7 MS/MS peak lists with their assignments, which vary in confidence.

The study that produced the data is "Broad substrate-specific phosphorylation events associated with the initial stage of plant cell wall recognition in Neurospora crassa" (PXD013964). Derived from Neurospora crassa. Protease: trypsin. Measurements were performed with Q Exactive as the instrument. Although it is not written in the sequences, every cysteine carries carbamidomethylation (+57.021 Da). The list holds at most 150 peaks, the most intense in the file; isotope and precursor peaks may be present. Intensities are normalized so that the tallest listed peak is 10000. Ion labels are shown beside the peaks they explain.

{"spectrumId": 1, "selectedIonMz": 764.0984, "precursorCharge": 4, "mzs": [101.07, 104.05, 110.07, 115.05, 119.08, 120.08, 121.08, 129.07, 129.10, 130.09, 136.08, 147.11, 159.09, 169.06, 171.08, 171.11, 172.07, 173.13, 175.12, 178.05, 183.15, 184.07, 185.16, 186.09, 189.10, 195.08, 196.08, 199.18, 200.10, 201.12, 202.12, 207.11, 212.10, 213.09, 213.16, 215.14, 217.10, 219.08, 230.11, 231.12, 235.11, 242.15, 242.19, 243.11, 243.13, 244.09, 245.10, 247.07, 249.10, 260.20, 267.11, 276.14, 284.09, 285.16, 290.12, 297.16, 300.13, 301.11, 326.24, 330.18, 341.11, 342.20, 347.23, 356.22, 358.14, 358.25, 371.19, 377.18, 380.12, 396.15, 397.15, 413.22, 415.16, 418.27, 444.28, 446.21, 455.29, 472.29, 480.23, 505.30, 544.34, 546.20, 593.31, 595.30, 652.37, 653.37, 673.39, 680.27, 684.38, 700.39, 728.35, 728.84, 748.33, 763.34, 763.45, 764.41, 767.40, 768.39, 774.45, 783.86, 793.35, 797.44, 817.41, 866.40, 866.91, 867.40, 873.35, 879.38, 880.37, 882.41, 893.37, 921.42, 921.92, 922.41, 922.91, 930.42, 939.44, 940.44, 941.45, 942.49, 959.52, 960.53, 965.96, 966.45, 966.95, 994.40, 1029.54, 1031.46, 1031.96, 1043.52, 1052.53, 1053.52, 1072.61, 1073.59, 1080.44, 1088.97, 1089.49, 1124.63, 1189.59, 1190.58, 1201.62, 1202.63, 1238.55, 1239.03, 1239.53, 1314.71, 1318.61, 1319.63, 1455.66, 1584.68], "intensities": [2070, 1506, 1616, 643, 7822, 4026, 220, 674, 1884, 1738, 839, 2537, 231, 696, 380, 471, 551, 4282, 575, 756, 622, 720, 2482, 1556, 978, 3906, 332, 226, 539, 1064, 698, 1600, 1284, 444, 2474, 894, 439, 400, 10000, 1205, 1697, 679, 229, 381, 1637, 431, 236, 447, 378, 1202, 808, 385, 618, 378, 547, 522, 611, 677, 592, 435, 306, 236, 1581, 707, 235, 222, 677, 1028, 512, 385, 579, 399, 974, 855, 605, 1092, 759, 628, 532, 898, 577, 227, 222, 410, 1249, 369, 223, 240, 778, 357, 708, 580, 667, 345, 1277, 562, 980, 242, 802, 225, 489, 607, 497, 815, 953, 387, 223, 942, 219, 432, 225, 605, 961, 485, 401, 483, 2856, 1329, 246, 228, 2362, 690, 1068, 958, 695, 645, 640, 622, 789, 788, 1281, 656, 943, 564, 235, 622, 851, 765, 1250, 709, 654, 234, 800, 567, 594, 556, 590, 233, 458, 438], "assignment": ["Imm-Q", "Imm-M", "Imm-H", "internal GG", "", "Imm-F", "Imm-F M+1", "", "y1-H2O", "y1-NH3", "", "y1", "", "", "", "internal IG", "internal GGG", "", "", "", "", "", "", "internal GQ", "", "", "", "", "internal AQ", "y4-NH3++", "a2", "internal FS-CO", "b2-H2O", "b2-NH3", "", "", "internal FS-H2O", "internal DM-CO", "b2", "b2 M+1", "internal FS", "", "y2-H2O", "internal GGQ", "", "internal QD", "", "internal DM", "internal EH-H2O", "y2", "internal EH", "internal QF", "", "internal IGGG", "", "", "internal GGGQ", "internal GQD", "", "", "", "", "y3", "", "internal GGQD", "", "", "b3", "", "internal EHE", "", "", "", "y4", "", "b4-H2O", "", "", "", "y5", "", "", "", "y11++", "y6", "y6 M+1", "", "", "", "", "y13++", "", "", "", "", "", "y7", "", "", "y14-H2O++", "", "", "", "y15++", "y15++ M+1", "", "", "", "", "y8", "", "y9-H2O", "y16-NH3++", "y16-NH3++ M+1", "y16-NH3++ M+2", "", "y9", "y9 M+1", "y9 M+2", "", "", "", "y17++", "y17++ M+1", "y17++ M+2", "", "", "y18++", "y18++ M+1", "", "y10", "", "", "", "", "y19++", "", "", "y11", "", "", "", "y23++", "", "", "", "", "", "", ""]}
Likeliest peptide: TQFSIGGGQDMAQFEHEHLGDDFSASLK via the M+1 peak
Est. probability: 0.98
PTMs: none | Elemental formula: C132H194N36O46S | Protein's organism: Neurospora crassa | Residues the ladder does not order: T1-Q2, S4-I5, G6-Q9, A12-Q13, F14-E15, H16-E17

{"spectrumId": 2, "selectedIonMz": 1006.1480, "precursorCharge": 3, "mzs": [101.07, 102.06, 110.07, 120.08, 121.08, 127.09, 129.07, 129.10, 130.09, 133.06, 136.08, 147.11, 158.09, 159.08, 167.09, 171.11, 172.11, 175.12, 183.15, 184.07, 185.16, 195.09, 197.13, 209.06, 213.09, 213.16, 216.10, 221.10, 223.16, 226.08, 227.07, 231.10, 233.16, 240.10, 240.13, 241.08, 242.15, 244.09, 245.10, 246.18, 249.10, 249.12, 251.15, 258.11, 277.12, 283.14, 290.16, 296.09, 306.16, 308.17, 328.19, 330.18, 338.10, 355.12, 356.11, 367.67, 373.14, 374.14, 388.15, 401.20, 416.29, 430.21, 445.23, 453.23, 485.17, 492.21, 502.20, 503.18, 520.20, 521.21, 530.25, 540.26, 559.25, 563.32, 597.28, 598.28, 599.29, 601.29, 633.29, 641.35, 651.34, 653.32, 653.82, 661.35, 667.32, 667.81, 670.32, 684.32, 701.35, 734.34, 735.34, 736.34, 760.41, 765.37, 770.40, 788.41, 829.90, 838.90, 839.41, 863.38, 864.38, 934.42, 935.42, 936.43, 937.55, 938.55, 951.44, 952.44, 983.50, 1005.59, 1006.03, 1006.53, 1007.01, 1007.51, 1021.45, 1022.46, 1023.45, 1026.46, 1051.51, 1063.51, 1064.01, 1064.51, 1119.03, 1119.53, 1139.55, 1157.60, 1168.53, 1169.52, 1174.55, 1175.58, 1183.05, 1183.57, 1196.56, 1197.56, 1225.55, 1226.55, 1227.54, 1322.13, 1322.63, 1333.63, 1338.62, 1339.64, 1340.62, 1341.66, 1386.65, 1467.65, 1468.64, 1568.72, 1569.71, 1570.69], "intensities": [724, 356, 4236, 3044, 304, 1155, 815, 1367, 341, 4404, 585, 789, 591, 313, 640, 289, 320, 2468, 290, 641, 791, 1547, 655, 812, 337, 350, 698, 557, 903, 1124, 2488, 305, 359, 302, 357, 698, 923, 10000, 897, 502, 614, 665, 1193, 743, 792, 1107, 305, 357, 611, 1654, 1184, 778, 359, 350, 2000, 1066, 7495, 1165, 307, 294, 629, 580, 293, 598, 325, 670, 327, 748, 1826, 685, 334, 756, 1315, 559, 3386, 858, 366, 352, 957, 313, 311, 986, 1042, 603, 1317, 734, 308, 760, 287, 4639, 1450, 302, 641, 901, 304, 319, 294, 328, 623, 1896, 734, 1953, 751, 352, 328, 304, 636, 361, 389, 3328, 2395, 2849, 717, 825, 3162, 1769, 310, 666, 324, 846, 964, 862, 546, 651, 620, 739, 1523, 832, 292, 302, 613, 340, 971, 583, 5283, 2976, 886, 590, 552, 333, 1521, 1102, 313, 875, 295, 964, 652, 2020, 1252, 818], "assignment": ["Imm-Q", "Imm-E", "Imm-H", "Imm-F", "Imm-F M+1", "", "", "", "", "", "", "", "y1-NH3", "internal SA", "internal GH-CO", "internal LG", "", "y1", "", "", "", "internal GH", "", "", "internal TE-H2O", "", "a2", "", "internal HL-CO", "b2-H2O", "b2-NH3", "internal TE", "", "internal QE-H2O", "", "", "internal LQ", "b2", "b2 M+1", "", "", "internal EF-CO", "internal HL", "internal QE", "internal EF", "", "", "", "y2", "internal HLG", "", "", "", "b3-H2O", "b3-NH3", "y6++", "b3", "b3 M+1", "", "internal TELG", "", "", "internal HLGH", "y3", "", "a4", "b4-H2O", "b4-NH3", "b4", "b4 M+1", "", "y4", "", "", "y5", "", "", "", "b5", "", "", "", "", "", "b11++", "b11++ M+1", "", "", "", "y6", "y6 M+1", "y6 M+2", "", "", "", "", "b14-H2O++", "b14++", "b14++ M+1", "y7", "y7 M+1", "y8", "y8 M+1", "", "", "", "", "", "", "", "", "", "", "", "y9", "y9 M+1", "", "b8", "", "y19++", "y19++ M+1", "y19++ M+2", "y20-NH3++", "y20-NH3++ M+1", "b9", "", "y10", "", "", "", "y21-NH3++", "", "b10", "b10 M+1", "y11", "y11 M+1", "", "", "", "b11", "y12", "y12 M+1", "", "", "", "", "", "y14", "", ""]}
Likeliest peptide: DQEFLQQHLGHITELGFSAEHGSFMR via the M+2 peak
Est. probability: 0.99
PTMs: none | Elemental formula: C133H196N38O41S | Protein's organism: Neurospora crassa | Residues the ladder does not order: D1-Q2, T13-E14

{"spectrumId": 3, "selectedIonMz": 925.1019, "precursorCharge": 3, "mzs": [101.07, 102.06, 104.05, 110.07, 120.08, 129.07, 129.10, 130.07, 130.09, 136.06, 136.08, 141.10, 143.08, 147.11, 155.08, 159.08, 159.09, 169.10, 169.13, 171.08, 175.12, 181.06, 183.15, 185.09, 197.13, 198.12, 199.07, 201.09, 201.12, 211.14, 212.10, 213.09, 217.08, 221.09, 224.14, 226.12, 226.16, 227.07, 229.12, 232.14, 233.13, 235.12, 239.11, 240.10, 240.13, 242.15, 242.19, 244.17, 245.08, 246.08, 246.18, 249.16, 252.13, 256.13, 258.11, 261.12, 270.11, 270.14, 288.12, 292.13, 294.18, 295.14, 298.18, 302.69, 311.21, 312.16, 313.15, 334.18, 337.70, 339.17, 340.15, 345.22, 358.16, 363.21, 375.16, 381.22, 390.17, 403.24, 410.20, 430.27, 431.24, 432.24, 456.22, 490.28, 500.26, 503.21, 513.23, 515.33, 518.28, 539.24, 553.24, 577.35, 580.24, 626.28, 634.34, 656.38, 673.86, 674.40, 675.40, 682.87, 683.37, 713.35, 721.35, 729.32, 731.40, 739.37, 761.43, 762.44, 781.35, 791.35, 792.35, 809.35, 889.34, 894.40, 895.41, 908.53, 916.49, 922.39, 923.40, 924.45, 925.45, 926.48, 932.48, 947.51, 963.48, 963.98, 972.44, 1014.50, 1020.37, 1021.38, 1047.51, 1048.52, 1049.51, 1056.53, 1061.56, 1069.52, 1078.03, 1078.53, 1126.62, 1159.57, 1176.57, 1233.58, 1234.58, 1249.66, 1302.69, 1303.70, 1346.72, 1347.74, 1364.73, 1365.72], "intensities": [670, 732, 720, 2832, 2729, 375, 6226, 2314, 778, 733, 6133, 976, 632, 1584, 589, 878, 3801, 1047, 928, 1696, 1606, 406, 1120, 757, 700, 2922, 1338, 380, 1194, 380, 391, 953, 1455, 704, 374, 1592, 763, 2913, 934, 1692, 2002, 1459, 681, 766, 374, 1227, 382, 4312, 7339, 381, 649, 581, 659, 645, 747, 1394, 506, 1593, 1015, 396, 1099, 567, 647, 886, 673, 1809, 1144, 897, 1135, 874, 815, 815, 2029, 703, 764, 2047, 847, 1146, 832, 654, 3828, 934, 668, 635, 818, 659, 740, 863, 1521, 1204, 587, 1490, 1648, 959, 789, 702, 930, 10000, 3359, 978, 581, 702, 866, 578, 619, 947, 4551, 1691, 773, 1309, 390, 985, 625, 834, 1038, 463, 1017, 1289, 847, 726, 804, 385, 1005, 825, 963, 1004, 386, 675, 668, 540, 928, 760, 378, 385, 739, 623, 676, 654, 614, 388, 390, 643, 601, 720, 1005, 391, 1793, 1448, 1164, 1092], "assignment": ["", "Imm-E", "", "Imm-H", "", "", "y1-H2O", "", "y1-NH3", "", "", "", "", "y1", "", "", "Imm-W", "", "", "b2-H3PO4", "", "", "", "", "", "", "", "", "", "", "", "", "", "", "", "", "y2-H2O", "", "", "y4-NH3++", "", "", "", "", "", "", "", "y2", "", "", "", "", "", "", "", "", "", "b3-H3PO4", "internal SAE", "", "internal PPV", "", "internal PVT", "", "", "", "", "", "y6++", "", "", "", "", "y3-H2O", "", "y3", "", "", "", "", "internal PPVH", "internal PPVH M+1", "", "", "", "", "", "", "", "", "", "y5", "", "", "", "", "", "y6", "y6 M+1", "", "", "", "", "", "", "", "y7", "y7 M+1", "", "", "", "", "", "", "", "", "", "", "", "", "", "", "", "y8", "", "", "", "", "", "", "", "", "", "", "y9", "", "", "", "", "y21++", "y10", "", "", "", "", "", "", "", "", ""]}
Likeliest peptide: TS[+79.9663]VSAESLKPVTDNSDNWSPPVHPK via the M+1 peak
Est. probability: 0.40
Close rivals: TSVSAESLKPVTDNS[+79.9663]DNWSPPVHPK via the M+1 peak (0.10); TSVS[+79.9663]AESLKPVTDNSDNWSPPVHPK via the M+1 peak (0.10); TSVSAESLKPVT[+79.9663]DNSDNWSPPVHPK via the M+1 peak (0.10)

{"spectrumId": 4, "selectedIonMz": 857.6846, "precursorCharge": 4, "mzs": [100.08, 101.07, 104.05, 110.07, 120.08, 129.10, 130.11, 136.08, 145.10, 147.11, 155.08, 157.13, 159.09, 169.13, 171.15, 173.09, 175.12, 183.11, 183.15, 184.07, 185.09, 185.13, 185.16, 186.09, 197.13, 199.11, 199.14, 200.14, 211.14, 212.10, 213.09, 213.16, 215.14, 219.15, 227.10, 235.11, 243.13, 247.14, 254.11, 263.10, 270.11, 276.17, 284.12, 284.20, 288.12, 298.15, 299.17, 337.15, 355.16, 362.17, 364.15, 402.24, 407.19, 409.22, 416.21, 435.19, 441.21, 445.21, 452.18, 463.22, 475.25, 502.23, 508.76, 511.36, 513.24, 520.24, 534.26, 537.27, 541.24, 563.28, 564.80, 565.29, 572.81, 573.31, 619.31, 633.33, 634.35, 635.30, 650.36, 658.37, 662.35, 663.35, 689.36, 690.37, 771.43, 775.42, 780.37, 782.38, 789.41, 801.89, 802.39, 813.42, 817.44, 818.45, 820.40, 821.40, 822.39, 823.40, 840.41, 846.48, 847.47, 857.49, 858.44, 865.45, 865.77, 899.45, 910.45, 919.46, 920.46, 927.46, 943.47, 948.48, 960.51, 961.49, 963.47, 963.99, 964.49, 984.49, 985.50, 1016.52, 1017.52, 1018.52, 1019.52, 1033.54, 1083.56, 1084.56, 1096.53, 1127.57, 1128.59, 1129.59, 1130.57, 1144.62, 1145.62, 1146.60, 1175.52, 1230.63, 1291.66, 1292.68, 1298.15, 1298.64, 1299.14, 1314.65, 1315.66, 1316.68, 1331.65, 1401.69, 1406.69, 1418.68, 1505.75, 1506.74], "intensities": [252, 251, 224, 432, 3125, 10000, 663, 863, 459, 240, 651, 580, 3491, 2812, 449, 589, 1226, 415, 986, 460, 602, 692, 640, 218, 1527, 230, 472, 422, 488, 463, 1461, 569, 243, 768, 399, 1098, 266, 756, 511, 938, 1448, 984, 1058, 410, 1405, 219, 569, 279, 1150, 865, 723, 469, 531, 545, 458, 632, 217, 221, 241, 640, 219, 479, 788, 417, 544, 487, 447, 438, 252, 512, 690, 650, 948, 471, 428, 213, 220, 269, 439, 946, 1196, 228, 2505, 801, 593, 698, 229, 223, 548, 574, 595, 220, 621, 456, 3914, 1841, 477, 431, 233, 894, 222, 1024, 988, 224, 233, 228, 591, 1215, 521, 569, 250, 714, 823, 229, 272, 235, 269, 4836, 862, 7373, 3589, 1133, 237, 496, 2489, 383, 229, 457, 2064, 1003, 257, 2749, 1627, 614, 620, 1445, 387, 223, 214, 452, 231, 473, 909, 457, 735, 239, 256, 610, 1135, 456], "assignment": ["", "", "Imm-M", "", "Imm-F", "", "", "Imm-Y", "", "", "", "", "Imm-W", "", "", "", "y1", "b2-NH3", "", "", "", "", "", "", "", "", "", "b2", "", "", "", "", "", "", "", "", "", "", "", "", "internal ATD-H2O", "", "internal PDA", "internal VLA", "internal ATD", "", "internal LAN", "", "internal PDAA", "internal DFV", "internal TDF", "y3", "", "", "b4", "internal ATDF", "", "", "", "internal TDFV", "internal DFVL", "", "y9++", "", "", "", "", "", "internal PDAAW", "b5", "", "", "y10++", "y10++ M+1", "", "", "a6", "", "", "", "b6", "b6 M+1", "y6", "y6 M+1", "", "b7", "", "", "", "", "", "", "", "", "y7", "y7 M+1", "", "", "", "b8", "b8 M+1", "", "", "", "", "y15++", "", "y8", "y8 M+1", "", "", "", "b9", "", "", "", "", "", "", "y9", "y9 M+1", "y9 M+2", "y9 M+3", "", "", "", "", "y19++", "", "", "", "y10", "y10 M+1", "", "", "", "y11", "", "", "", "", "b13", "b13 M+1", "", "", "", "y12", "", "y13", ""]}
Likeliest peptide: KATDFVLANPDAAWKEYVDFKPVMGTELNR via the M+2 peak
Est. probability: 0.95
PTMs: none | Elemental formula: C156H237N39O46S | Protein's organism: Neurospora crassa | Residues the ladder does not order: K1-A2, T3-D4, P10-D11, W14-K15, E16-Y17, G25-E27, L28-N29

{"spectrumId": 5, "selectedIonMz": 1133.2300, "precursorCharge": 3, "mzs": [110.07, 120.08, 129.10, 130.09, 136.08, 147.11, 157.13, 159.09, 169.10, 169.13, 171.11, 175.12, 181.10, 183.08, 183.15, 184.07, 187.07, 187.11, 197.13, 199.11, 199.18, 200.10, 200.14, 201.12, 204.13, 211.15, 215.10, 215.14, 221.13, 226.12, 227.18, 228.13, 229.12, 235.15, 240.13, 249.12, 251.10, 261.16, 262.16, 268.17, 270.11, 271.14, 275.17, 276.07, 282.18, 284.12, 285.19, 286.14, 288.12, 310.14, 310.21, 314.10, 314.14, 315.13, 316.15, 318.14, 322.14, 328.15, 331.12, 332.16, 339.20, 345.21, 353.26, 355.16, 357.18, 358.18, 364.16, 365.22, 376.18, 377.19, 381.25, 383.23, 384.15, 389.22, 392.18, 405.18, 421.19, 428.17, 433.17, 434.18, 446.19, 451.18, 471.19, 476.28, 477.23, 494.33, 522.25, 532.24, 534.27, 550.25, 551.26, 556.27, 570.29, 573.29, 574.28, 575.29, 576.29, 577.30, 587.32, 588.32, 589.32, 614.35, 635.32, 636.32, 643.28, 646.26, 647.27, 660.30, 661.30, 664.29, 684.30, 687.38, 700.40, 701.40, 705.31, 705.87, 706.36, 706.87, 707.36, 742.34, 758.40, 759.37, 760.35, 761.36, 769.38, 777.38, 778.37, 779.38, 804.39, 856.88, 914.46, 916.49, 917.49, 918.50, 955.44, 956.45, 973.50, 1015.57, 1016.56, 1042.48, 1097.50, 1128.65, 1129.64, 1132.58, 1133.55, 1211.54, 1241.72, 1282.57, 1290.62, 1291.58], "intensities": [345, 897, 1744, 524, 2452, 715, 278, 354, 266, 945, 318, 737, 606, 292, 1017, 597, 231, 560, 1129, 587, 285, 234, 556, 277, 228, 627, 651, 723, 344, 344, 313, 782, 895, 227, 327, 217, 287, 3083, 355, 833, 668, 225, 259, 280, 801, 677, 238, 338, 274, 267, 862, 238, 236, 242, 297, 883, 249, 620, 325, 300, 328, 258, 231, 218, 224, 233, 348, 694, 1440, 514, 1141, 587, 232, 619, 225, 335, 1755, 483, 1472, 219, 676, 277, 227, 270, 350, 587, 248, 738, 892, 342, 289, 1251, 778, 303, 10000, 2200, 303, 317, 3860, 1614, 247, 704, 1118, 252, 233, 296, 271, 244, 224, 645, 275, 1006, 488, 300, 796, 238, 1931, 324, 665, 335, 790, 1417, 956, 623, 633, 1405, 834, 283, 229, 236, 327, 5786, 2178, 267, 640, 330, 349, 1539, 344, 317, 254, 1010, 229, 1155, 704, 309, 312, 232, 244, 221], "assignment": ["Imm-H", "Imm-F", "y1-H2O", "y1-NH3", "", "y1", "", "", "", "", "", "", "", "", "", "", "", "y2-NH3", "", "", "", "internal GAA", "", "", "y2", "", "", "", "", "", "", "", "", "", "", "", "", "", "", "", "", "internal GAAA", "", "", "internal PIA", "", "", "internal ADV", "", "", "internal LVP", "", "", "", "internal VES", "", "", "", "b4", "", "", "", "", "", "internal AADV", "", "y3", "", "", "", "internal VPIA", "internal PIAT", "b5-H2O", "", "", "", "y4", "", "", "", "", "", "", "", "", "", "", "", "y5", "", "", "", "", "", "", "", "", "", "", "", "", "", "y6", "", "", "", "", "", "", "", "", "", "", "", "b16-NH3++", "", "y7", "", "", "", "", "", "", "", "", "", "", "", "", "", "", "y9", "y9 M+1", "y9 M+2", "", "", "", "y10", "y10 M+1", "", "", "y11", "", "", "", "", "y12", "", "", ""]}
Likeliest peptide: GSDAANFEALHGGGAAADVESDIILVPIATIGCGK via the M+1 peak
Est. probability: 0.75
Close rivals: GSDAAN[+0.9840]FEALHGGGAAADVESDIILVPIATIGCGK (0.10)
Protein's organism: Neurospora crassa

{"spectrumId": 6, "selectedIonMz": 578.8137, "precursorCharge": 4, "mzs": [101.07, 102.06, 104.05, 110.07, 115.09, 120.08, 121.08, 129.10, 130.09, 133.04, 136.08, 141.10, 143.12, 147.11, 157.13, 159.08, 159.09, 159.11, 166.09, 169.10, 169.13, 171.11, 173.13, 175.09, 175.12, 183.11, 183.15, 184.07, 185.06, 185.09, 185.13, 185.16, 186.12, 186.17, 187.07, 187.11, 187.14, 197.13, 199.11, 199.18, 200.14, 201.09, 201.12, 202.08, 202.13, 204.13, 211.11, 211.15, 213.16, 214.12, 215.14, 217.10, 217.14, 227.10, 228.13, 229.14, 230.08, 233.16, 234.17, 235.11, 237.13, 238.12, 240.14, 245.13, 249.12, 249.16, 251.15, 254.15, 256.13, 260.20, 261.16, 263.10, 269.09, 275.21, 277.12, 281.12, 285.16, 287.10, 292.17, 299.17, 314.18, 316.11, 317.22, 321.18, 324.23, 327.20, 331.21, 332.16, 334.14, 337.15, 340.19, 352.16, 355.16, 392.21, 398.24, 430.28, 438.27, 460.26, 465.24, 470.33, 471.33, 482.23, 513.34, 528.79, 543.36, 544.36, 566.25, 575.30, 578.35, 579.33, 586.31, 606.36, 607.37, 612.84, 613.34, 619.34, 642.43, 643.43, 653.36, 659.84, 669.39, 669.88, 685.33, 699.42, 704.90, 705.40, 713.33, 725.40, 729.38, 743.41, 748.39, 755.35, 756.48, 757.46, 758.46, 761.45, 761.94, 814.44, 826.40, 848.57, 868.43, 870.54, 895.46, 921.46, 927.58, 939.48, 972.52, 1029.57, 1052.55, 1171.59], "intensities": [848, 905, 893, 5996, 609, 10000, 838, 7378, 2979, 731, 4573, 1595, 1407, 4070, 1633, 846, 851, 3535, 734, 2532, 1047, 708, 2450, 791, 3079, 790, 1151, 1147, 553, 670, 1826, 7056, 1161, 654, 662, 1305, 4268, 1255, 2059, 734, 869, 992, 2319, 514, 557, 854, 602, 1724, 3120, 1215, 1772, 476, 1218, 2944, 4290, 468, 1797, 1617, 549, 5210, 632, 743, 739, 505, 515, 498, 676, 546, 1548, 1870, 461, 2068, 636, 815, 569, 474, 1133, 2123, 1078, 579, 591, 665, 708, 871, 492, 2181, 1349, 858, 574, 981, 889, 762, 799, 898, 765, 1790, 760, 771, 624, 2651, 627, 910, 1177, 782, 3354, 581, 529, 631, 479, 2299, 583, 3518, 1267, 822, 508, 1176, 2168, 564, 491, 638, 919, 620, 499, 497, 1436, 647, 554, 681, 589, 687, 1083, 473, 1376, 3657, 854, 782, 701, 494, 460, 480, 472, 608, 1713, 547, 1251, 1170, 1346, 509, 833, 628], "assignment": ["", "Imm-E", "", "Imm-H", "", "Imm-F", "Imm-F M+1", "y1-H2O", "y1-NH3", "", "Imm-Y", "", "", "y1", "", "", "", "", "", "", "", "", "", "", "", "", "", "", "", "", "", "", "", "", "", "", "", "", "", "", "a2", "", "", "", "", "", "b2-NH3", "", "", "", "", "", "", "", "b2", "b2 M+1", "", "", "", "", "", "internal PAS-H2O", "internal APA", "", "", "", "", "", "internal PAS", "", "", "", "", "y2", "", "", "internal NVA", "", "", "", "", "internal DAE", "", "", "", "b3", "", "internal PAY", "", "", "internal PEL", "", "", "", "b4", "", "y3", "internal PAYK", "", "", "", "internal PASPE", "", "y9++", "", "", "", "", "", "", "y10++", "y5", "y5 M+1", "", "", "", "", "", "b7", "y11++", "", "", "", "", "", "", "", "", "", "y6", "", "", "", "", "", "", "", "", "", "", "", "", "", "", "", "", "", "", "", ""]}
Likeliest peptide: INVAPASPELFDAELHPAYKK via the M+2 peak
Est. probability: 0.99
PTMs: none | Elemental formula: C107H164N26O31 | Protein's organism: Neurospora crassa | Residues the ladder does not order: I1-N2, P5-S7, P8-L10, A13-L15, P17-A18

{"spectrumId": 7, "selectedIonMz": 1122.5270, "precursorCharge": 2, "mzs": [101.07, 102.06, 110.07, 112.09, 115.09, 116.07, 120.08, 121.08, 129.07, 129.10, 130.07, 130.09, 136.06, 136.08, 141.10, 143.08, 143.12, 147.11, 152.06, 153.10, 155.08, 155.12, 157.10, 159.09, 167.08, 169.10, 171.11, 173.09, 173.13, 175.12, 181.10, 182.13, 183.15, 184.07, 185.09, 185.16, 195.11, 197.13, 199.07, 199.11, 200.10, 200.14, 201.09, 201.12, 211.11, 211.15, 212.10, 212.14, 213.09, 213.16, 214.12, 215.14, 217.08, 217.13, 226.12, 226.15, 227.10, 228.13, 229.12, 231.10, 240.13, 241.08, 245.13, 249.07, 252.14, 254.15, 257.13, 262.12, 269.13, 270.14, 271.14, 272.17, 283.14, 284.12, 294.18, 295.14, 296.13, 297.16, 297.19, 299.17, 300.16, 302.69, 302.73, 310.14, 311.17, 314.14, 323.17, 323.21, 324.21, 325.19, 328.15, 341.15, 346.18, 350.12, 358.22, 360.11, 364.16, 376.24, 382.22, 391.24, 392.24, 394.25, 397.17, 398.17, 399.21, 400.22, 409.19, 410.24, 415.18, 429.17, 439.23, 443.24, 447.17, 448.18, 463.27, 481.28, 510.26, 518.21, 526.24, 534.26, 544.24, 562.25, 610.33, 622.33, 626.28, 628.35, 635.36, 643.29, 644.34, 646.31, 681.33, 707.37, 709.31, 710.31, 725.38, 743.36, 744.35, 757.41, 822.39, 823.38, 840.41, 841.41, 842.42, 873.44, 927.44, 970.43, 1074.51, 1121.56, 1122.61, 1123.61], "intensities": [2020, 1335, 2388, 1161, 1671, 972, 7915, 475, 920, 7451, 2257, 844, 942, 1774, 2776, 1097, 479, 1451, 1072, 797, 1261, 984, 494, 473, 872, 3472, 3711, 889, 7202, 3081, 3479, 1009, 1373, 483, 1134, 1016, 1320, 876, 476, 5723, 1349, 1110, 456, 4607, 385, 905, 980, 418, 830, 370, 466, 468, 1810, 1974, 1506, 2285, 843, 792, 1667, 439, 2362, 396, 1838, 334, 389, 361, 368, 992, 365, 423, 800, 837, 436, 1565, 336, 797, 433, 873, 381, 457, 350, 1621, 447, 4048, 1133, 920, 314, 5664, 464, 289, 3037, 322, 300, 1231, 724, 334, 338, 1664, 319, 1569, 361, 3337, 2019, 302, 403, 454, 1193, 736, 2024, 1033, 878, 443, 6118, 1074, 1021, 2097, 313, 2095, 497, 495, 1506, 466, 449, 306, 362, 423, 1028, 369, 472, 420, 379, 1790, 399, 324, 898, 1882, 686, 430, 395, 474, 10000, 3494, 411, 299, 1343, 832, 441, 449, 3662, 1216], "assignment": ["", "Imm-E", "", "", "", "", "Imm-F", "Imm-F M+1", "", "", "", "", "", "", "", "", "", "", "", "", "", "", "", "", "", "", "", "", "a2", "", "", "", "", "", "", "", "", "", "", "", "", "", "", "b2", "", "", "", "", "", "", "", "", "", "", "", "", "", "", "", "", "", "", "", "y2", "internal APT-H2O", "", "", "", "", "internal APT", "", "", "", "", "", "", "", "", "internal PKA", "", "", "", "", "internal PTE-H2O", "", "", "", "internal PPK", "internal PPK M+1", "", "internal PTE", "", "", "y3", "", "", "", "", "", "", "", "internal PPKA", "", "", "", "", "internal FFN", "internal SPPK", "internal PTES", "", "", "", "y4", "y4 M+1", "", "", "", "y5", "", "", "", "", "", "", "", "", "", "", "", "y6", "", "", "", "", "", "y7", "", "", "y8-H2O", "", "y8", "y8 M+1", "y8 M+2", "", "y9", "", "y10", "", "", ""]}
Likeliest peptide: TVPTESFFNFFSPPKAPTDD
Est. probability: 0.80